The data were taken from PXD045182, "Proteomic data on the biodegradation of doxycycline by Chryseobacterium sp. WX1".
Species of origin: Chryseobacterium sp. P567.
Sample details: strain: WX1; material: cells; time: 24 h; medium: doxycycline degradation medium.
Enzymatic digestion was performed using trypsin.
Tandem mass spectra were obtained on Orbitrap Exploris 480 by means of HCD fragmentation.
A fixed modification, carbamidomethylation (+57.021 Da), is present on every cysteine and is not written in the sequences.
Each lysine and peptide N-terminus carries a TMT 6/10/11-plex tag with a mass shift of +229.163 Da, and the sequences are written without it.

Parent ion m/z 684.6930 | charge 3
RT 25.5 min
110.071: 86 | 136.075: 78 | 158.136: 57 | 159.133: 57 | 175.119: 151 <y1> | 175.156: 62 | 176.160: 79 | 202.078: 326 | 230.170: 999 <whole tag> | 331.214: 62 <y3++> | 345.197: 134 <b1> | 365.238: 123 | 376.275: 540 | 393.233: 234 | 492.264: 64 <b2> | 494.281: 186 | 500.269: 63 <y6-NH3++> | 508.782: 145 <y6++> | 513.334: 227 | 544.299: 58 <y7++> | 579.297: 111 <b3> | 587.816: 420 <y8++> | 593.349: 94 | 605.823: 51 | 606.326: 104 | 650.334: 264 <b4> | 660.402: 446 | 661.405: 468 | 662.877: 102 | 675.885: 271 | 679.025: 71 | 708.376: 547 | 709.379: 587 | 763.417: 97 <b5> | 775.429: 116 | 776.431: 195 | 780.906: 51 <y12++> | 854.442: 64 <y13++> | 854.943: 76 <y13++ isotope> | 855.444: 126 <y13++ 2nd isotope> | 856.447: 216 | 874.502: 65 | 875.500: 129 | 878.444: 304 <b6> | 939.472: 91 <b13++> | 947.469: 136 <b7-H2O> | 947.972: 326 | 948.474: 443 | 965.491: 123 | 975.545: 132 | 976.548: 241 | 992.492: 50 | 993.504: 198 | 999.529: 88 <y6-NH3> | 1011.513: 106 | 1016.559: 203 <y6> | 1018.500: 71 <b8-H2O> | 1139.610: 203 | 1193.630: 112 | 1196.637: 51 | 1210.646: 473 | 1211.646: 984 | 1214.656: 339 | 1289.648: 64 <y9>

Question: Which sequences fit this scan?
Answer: DFSAIDSAPEEKER - 0.99

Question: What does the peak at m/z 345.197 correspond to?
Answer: The peak at m/z 345.197 is b1: the first residue (D), charge 1+.